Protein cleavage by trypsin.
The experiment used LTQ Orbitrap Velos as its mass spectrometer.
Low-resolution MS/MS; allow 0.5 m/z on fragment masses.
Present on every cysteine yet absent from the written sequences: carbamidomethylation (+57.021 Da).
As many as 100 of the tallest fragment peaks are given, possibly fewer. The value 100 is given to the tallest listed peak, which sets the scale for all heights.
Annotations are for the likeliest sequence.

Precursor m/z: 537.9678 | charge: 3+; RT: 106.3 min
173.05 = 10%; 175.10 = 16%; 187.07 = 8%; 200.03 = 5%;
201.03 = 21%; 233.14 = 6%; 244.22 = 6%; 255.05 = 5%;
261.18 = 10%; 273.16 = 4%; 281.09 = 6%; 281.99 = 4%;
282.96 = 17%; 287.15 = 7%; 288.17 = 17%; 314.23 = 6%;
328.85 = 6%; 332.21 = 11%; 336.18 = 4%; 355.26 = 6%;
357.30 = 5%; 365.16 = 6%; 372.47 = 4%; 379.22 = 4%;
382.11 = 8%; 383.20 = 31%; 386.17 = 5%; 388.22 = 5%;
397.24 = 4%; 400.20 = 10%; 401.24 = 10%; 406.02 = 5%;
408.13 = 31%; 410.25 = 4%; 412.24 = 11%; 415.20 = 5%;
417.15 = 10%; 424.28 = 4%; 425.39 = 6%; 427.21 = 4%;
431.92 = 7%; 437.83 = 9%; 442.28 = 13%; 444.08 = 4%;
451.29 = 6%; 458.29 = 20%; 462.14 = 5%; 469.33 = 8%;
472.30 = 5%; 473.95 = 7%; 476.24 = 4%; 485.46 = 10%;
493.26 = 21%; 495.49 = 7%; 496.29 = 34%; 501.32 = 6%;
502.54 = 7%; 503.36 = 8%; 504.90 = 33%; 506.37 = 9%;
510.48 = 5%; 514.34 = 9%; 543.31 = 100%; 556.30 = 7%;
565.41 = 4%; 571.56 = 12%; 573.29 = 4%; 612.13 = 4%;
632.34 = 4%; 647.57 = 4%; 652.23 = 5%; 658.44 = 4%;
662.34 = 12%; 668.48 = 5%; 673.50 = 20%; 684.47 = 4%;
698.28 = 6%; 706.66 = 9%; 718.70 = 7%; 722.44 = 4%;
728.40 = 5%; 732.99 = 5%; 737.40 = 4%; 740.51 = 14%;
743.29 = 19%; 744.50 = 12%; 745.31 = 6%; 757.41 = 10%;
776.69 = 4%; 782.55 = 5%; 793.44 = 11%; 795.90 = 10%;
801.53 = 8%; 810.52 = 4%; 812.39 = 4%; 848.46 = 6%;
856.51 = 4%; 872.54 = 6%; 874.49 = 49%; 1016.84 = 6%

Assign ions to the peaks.
| m/z | ion |
|---|---|
| 175.10 | y1 |
| 288.17 | y2 |
| 458.29 | y4 |
| 673.50 | y6 |
| 744.50 | y7 |
| 801.53 | y8 |
| 872.54 | y9 |
| 200.03 | b2 |
| 287.15 | b3 |
| 400.20 | b4 |
| 740.51 | b8 |
| 722.44 | b8-H2O |
| 793.44 | b9-H2O |
| 504.90 | b12-H2O 2+ |
| 383.20 | b4-NH3 or y3-H2O |
| 401.24 | y3 or y8 2+ |
| 745.31 | y7 isotope |

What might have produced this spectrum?
AQSISPGVAGASQGILR
Confidence: 99%
Not ruled out: -

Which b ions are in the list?
b2, b3, b4 and b8.

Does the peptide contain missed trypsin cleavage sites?
No missed sites.